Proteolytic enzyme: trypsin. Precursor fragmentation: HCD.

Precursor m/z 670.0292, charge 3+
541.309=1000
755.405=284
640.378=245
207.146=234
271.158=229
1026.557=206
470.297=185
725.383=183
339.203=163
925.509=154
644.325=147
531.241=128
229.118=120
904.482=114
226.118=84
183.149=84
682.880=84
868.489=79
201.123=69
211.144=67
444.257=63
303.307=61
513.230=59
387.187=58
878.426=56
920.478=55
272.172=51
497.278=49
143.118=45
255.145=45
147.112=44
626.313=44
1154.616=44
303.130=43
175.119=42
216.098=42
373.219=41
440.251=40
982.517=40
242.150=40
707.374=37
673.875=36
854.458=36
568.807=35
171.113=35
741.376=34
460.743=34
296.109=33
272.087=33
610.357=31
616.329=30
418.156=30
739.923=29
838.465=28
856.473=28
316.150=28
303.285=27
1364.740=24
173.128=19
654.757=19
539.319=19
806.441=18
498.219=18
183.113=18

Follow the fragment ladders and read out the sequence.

The neutral mass of the precursor (m/z 670.0292, 3+) is 2007.066 Da.

y series from the C-terminal end, starting value H2O + H+ (19.018):
y1 175.119: +156.101 = R
y2 272.172: +97.053 = P
y3 373.219: +101.047 = T
y4 444.257: +71.038 = A
y5 541.309: +97.052 = P
y6 640.378: +99.069 = V
y7 755.405: +115.027 = D
y8 868.489: +113.084 = L/I
y9 925.509: +57.020 = G
y10 1026.557: +101.048 = T
y11 1154.616: +128.059 = Q
y13 1364.740: +210.124 = a gap that fits L/I + P (order open)
Subtracting the last y ion from MH+: 643.33 = a gap of unknown composition

Take a proton (1.007) as the start and read the b series from the N-terminus:
b2 229.118: +228.111 = a gap that fits D + L/I, or E + V, or M + P (order open)
b3 316.150: +87.032 = S
b5 531.241: +215.091 = a gap that fits N + T, or Q + S (order open)
b6 644.325: +113.084 = L/I
b7 741.376: +97.051 = P
b8 854.458: +113.082 = L/I
b9 982.517: +128.059 = Q

These steps get as far as [gap 228.111]S[gap 215.091]LPLQTGLDVPATPR, leaving the gaps open. I and L are not distinguished.

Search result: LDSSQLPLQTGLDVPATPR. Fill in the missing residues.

228.111: LD, 228.111 by calculation
215.091: SQ, 215.091 by calculation
The whole peptide comes to 2007.064 Da, against 2007.066 measured.

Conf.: very strong
Peaks accounted for: 143.118: int GL-CO; 171.113: int GL; 175.119: y1+; 183.149: int LP-CO; 201.123: a2+; 211.144: int LP; 216.098: int SQ; 229.118: b2+; 242.150: int QL; 255.145: y2-NH3+; 271.158: y5++; 272.172: y2+; 303.130: int SSQ; 316.150: b3+; 339.203: int QLP; 373.219: y3+; 387.187: int TGLD; 418.156: int DSSQ; 440.251: int PLQT; 444.257: y4+; 513.230: b5-H2O+; 531.241: b5+; 541.309: y5+; 568.807: y11-H2O++; 610.357: int PLQTGL; 616.329: a6+; 626.313: b6-H2O+; 640.378: y6+; 644.325: b6+; 673.875: y13-H2O++; 682.880: y13++; 741.376: b7+; 755.405: y7+; 854.458: b8+; 868.489: y8+; 925.509: y9+; 982.517: b9+; 1026.557: y10+; 1154.616: y11+; 1364.740: y13+